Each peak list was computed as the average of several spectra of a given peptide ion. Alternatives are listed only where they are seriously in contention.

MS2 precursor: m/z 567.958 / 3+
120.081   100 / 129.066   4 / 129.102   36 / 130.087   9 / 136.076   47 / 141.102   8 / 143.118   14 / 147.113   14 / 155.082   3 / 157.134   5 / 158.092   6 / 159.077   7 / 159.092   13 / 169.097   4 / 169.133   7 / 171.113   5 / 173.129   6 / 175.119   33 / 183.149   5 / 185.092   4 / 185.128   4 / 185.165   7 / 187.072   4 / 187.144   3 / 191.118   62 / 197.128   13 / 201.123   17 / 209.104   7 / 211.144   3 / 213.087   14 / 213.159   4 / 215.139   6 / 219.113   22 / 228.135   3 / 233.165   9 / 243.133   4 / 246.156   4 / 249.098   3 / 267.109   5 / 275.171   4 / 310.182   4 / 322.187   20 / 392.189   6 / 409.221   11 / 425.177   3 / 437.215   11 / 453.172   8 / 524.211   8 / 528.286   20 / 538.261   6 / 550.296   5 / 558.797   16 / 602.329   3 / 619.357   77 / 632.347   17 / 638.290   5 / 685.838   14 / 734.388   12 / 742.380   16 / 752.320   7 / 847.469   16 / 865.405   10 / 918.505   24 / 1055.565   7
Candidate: AFIDAEHALDPIYAR (high, 99%)
Mods: none
Elemental formula: C78H116N20O23
Calculated monoisotopic mass: 1700.8522 Da
Matched intensity: 68%
Source protein: Protein RecA (recA, P0A7G6)
Protein positions: 92-106
Organism: Escherichia coli
Residues the ladder does not order: A1-F2, D4-E6, P11-I12
Identified fragments: 175.12 [y1], 246.16 [y2], 409.22 [y3], 619.36 [y5], 310.18 [y5²⁺], 734.39 [y6], 847.47 [y7], 918.51 [y8], 1055.57 [y9], 528.29 [y9²⁺], 685.84 [y12²⁺], 742.38 [y13²⁺], 219.11 [b2], 158.09 [y1-NH3], 392.19 [y3-NH3], 602.33 [y5-NH3], 191.12 [a2], 157.13 [internal-AL-CO], 159.08 [internal-DA-CO], 183.15 [internal-PI-CO], 185.09 [internal-DP-CO], 185.13 [internal-AL], 187.07 [internal-DA], 209.10 [internal-HA], 211.14 [internal-PI], 213.09 [internal-DP], 249.10 [internal-EH-H2O], 267.11 [internal-EH], 322.19 [internal-HAL], 437.22 [internal-HALD], 453.17 [internal-DAEH], 120.08 [F immonium], 136.08 [Y immonium]

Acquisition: The sample is from Escherichia coli. Ion dissociation was performed by HCD.